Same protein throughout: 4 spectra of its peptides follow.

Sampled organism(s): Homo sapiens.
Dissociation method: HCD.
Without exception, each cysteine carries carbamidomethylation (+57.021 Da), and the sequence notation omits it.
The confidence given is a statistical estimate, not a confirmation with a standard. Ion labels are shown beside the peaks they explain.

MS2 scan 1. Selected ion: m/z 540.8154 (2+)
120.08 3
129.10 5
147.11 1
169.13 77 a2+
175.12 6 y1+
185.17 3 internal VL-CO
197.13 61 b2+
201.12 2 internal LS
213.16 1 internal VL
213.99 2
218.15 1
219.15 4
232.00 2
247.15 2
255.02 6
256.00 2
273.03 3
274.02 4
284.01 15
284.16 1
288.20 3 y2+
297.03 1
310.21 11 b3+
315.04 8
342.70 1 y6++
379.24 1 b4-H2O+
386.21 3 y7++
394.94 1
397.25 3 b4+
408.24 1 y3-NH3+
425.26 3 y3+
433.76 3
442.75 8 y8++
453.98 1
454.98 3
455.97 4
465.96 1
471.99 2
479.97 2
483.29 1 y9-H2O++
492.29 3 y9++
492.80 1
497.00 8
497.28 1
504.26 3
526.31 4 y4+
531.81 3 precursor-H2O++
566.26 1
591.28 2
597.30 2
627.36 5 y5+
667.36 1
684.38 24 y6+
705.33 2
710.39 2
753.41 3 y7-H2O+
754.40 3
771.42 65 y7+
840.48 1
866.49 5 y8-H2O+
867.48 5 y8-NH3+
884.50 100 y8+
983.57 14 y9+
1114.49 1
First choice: PVLSGTTHIR 99%

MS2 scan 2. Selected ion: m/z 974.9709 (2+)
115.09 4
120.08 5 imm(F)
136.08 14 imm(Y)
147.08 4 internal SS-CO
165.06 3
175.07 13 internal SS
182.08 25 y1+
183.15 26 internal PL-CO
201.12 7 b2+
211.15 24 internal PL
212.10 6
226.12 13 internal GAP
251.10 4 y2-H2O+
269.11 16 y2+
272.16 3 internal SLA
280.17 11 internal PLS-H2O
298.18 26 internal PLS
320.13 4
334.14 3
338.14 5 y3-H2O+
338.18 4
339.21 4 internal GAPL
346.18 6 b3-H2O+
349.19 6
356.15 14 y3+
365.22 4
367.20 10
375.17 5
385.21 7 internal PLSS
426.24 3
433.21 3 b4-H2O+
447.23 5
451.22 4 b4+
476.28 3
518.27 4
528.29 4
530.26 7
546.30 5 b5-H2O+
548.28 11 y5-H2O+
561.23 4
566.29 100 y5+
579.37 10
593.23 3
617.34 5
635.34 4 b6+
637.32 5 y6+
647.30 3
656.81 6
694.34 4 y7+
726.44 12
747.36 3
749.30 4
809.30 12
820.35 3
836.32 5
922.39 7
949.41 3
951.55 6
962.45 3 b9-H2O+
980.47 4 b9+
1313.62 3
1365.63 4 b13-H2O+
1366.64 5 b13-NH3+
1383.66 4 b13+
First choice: VTYSLAEDTFQGAPLSSY 99%

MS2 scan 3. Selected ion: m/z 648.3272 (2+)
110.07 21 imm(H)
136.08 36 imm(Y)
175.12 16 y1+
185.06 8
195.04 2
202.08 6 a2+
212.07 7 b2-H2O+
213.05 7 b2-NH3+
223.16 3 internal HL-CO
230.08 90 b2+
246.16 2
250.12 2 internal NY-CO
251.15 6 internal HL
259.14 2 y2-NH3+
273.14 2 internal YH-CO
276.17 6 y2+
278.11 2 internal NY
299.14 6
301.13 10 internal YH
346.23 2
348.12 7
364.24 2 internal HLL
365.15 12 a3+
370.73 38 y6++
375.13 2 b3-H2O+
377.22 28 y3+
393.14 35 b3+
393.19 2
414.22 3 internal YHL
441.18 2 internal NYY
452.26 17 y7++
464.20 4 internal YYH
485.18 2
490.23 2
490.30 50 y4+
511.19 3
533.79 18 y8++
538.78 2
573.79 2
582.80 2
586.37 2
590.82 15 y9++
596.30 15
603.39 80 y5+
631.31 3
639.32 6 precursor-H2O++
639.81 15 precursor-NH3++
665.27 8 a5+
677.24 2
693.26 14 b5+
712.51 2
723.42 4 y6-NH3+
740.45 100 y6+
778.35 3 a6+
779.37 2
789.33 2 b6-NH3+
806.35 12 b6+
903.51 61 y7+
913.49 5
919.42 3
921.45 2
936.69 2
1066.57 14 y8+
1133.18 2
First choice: DNYYHLLTTR 99%

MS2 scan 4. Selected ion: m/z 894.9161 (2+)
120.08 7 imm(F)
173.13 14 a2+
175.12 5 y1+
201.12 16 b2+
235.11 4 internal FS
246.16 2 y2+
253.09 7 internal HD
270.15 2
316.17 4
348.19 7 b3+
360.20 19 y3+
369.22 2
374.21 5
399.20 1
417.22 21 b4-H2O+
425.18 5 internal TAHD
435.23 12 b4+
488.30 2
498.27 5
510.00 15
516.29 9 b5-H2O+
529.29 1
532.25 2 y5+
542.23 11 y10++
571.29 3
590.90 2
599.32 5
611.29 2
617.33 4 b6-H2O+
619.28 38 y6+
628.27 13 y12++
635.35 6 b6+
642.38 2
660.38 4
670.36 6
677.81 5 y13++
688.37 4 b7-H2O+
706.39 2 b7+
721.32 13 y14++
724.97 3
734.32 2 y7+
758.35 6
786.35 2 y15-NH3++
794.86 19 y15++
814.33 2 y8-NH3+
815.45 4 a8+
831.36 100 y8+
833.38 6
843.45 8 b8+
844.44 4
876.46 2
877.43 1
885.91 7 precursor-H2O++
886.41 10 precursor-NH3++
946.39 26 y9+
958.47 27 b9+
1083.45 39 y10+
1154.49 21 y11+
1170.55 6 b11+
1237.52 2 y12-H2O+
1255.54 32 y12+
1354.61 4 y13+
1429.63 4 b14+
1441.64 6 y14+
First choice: SIFSVTAHDPDSGDNAR 99%

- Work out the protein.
  Protocadherin gamma-A5 (PCDHGA5, Q9Y5G8).

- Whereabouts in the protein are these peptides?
  PVLSGTTHIR (220-229), DNYYHLLTTR (399-408), SIFSVTAHDPDSGDNAR (470-486), VTYSLAEDTFQGAPLSSY (487-504).

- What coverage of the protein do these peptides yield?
  6% of the protein: 55 of 931 residues.